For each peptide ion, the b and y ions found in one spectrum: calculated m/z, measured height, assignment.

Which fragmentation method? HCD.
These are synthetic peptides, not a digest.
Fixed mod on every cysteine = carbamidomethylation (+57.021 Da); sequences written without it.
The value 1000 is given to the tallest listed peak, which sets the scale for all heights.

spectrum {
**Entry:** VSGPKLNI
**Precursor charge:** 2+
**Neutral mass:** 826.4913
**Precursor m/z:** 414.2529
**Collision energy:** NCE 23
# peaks
  [132.102]=187 [y1]
  [187.108]=443 [b2]
  [244.129]=10 [b3]
  [246.145]=42 [y2]
  [292.692]=11 [y5^2]
  [321.203]=48 [y6^2]
  [348.706]=63 [b7^2]
  [364.719]=31 [y7^2]
  [469.277]=16 [b5]
  [487.324]=15 [y4]
  [582.361]=75 [b6]
  [584.377]=120 [y5]
  [641.398]=867 [y6]
  [696.404]=461 [b7]
  [728.430]=1000 [y7]
}

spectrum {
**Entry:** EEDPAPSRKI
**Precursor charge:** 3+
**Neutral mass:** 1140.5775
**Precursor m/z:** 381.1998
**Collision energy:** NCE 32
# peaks
  [132.102]=29 [y1]
  [300.695]=256 [y5^2]
  [336.214]=72 [y6^2]
  [374.119]=18 [b3]
  [384.740]=93 [y7^2]
  [503.330]=138 [y4]
  [600.383]=1000 [y5]
  [671.420]=214 [y6]
  [768.473]=30 [y7]
}

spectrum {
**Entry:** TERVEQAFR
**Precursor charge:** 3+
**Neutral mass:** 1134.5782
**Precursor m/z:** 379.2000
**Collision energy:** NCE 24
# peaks
  [175.119]=161 [y1]
  [194.103]=35 [b3^2]
  [197.116]=14 [y3^2]
  [231.098]=77 [b2]
  [243.637]=12 [b4^2]
  [261.145]=7 [y4^2]
  [308.158]=96 [b5^2]
  [322.187]=321 [y2]
  [372.188]=74 [b6^2]
  [387.199]=101 [b3]
  [393.224]=625 [y3]
  [407.706]=7 [b7^2]
  [453.251]=635 [y7^2]
  [486.267]=135 [b4]
  [517.773]=1000 [y8^2]
  [521.283]=351 [y4]
  [615.310]=318 [b5]
  [650.326]=63 [y5]
  [743.368]=67 [b6]
  [749.394]=22 [y6]
}

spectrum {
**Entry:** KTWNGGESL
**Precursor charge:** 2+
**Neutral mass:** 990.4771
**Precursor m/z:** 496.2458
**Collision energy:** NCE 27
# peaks
  [132.102]=684 [y1]
  [219.134]=1000 [y2]
  [230.150]=72 [b2]
  [294.150]=18 [b5^2]
  [322.661]=14 [b6^2]
  [387.182]=38 [b7^2]
  [416.229]=93 [b3]
  [430.698]=73 [b8^2]
  [462.219]=43 [y5]
  [530.272]=53 [b4]
  [576.262]=43 [y6]
  [587.294]=49 [b5]
  [644.315]=150 [b6]
  [762.342]=24 [y7]
  [773.358]=996 [b7]
  [860.390]=733 [b8]
}